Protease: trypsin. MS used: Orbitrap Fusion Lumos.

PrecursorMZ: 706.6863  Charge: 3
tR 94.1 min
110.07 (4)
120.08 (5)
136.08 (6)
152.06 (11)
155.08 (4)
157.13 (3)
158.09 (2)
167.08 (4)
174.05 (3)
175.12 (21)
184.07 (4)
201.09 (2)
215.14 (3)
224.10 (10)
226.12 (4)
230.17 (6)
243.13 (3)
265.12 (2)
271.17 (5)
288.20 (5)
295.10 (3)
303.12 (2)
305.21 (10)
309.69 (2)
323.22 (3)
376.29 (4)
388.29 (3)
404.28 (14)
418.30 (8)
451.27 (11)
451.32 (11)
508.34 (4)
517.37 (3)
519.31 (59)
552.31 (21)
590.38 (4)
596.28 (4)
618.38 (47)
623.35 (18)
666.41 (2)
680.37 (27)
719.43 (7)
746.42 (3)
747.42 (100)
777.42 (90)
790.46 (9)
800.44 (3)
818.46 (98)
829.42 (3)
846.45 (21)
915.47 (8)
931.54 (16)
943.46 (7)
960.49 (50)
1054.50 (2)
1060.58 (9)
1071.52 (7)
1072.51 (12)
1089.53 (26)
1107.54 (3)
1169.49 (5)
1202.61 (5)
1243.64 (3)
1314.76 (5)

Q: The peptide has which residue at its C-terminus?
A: R = arginine.

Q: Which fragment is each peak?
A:
m/z 136.08: imm. Y
m/z 155.08: int PG
m/z 158.09: y1-17
m/z 175.12: y1
m/z 201.09: int EA
m/z 215.14: int LE-28
m/z 226.12: int PGA
m/z 243.13: int LE
m/z 265.12: int TY
m/z 271.17: y2-17
m/z 288.20: y2
m/z 305.21: tag ion
m/z 376.29: a1
m/z 404.28: b1
m/z 451.27: y3
m/z 519.31: b2
m/z 552.31: y4
m/z 590.38: a3
m/z 618.38: b3
m/z 623.35: y5
m/z 680.37: y6
m/z 719.43: a4
m/z 747.42: b4
m/z 777.42: y7
m/z 790.46: a5
m/z 800.44: b5-18
m/z 818.46: b5
m/z 846.45: y8-98
m/z 931.54: b6
m/z 960.49: y9-98
m/z 1060.58: b7
m/z 1089.53: y10-98
m/z 1169.49: y10-18
m/z 1202.61: y11-98
m/z 1243.64: b9-98

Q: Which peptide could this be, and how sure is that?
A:
1. [TMTpro]-VDVEALENS[Phospho]PGATYIR, very high, 99%

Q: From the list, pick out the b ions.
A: b1, b2, b3, b4, b5, b6 and b7.

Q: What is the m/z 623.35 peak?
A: You are looking at y5 at m/z 623.35, which corresponds to the last 5 residues (ATYIR), charge 1+.

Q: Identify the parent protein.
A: Signal recognition particle subunit SRP72 (Srp72, F8VQC1), residues 516 to 531.